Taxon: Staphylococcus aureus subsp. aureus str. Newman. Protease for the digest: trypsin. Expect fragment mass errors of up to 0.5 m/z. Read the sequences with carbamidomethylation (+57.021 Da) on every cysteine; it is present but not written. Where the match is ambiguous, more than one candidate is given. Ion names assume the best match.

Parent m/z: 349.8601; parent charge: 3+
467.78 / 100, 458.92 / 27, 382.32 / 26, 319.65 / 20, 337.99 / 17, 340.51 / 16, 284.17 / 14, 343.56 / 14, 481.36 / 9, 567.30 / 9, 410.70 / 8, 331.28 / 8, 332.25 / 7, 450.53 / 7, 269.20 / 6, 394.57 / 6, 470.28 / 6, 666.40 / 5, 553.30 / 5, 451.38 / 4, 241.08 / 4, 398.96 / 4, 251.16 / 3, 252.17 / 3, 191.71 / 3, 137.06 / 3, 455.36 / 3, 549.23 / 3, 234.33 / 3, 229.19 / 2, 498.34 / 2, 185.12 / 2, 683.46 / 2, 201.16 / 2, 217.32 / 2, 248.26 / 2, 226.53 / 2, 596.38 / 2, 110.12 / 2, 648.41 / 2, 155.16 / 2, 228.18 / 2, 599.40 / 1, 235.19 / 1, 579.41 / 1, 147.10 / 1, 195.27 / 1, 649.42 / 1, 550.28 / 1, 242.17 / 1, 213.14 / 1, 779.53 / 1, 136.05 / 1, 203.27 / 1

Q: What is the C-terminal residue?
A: Lysine (K)

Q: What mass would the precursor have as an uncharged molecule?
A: It comes to 1046.558 Da, via (m/z − 1.00728) × 3.

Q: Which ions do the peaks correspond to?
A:
137.06: y1-H2O
191.71: y3(2+)
251.16: y2-H2O
269.20: y2
284.17: b5(2+)
382.32: y3
410.70: y7(2+)
458.92: y8-H2O(2+)
467.78: y8(2+)
481.36: y4
549.23: b5-H2O
567.30: b5
596.38: y5
666.40: b6
683.46: y6

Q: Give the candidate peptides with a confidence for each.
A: INHSDVLNK[Label:13C(6)15N(2)] (confidence 99%)